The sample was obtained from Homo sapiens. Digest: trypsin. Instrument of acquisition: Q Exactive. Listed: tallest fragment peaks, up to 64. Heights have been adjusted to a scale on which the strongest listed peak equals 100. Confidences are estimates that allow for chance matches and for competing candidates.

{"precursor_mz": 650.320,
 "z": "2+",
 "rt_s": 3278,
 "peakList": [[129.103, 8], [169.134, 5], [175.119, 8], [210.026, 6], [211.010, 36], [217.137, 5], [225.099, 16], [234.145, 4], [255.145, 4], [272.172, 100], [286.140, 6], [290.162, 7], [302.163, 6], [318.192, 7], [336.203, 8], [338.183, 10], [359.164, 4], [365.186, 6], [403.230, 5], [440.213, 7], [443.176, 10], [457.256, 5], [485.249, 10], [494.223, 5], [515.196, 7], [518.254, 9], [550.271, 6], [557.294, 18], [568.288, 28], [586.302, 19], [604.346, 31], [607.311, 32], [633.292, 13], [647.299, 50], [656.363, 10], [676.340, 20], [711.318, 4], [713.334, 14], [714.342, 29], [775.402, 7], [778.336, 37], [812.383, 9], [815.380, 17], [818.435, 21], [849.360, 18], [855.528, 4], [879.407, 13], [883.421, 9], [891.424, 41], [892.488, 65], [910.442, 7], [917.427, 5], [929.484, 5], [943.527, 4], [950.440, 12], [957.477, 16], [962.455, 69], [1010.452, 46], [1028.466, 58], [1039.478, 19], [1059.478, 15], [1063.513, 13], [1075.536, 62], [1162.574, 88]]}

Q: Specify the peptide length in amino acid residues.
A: Peptide length = 11 residues.

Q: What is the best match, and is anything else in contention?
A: HSIFTPETN(+0.98)PR
Match probability: 0.99

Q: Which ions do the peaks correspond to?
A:
y1 175.119
b2 225.099
y2-NH3 255.145
y2 272.172
b3 338.183
int. PETN(+0.98) 443.176
a4 457.256
b4 485.249
b5-H2O 568.288
b5 586.302
y6 714.342
b7 812.383
y7 815.380
y8 962.455
b9-H2O 1010.452
b9 1028.466
y9 1075.536
y10 1162.574

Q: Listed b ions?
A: b2, b3, b4, b5, b7 and b9.